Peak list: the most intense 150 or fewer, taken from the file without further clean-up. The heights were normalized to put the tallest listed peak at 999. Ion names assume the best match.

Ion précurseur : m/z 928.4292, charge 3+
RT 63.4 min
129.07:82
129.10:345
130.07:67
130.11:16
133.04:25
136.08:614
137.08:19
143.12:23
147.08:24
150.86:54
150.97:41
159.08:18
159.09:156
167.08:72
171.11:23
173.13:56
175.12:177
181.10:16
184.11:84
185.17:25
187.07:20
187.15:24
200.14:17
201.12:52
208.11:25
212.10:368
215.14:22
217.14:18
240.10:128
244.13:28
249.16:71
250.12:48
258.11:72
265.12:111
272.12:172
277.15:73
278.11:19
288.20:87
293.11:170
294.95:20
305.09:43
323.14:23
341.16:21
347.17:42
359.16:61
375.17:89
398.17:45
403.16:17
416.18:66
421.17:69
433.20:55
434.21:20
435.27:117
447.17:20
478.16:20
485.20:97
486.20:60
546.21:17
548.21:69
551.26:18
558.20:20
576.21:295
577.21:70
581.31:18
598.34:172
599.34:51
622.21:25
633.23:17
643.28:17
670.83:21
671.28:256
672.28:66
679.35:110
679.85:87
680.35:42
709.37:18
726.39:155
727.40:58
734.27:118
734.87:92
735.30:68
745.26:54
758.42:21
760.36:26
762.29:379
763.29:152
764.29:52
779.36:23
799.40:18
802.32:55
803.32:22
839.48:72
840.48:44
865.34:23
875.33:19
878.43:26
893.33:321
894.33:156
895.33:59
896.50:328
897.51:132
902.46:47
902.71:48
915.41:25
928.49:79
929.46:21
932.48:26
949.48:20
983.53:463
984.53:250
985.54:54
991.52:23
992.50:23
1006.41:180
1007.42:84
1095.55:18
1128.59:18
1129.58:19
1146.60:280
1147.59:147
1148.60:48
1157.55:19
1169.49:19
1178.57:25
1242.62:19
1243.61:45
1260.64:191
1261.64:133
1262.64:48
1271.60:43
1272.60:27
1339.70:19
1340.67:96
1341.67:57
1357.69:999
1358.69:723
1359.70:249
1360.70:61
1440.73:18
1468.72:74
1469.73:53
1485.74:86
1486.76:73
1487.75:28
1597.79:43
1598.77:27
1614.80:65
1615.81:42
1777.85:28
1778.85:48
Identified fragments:
175.12	y1
288.20	y2
435.27	y3
598.34	y4
726.39	y5
839.48	y6
896.50	y7
983.53	y8
1146.60	y9
1260.64	y10
1357.69	y11
679.35	y11++
1485.74	y12
1614.80	y13
1777.85	y14
272.12	b2
359.16	b3
416.18	b4
576.21	b5
762.29	b6
893.33	b7
1006.41	b8
1169.49	b9
581.31	y4-NH3
709.37	y5-NH3
1128.59	y9-H2O
1129.58	y9-NH3
1242.62	y10-H2O
1243.61	y10-NH3
1340.67	y11-NH3
670.83	y11-NH3++
1468.72	y12-NH3
734.87	y12-NH3++
398.17	b4-H2O
558.20	b5-H2O
875.33	b7-H2O
129.10	a1
244.13	a2
548.21	a5
865.34	a7
143.12	internal-GL-CO
171.11	internal-GL
184.11	internal-PN-CO
212.10	internal-PN
240.10	internal-EQ-H2O
249.16	internal-LY-CO
250.12	internal-NY-CO
258.11	internal-EQ
265.12	internal-YE-CO
277.15	internal-LY
278.11	internal-NY
293.11	internal-YE
305.09	internal-SGC[+57.0215]
375.17	internal-PNY
403.16	internal-YEQ-H2O
421.17	internal-YEQ
478.16	internal-C[+57.0215]WM
133.04	C(cam) immonium
136.08	Y immonium
159.09	W immonium
130.11	a1 isotope
137.08	Y immonium isotope
577.21	b5 isotope
599.34	y4 isotope
679.85	y11++ isotope
680.35	y11++ 2nd isotope
727.40	y5 isotope
763.29	b6 isotope
840.48	y6 isotope
894.33	b7 isotope
895.33	b7 2nd isotope
984.53	y8 isotope
985.54	y8 2nd isotope
1007.42	b8 isotope
1147.59	y9 isotope
1148.60	y9 2nd isotope
1261.64	y10 isotope
1262.64	y10 2nd isotope
1341.67	y11-NH3 isotope
1358.69	y11 isotope
1359.70	y11 2nd isotope
1360.70	y11 3rd isotope
1469.73	y12-NH3 isotope
1486.76	y12 isotope
1487.75	y12 2nd isotope
1615.81	y13 isotope
1778.85	y14 isotope
Putative peptide: [+57.0215]-VDSGC[+57.0215]WMLYEQPNYSGLQYFLR [fair]

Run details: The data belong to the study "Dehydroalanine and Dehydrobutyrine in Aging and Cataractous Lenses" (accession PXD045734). Sample source (organism): Homo sapiens. The peptides result from digestion with trypsin. Instrument and fragmentation method: Q Exactive, HCD.